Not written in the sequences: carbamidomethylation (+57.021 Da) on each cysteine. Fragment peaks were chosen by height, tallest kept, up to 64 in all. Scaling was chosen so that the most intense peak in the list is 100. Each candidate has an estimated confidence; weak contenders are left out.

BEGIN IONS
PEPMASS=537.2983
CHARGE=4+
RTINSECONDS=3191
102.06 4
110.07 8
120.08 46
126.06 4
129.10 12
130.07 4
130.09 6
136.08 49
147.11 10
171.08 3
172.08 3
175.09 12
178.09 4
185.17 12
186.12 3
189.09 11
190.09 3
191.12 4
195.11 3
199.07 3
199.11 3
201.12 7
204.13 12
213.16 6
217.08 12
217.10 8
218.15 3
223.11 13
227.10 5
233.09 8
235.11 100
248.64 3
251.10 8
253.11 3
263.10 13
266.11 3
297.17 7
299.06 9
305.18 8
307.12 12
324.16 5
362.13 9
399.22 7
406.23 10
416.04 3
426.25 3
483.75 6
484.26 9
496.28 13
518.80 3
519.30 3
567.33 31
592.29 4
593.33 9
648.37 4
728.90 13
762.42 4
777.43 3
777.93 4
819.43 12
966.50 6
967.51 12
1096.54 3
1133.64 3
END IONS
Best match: LVEGPPPPPEPPK[+114.0429]TAVAHAK
Assignment confidence: 0.99
Next best: nothing close
Modified residues: a diglycine remnant of ubiquitin on K13 | Bond coverage: 10 of 19 | Organism: Homo sapiens | Precursor neutral mass: 2145.164 Da | Stretches of unproven order: L1-V2, E3-G4, P8-E10, P12-V16, A17-H18
Identified fragments: 102.06 = imm E, 110.07 = imm H, 129.10 = y1-H2O, 130.09 = y1-NH3, 147.11 = y1, 185.17 = a2, 201.12 = y2-NH3, 213.16 = b2, 218.15 = y2, 324.16 = int PPE, 399.22 = b4, 426.25 = y4, 484.26 = y18⁴⁺, 496.28 = b5, 518.80 = y9²⁺, 519.30 = y9²⁺ 13C, 567.33 = y10²⁺, 593.33 = b6, 728.90 = y13²⁺, 777.43 = y14²⁺, 777.93 = y14²⁺ 13C, 967.51 = y18²⁺, 1133.64 = y10

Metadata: The biological source of the sample is Homo sapiens. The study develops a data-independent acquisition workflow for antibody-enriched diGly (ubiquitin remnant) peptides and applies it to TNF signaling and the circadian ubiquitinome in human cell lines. Recorded for this sample: strain: U2OS; material: cells; treatment: MG132 (proteasome inhibitor); dose: 10 µM; time: 4 h; medium: DMEM with 10% fetal bovine serum; extract: diGly (K-ε-GG) antibody enrichment; fraction: pool P1. Proteolytic enzyme: trypsin. Precursors were fragmented using HCD; instrument: Q Exactive.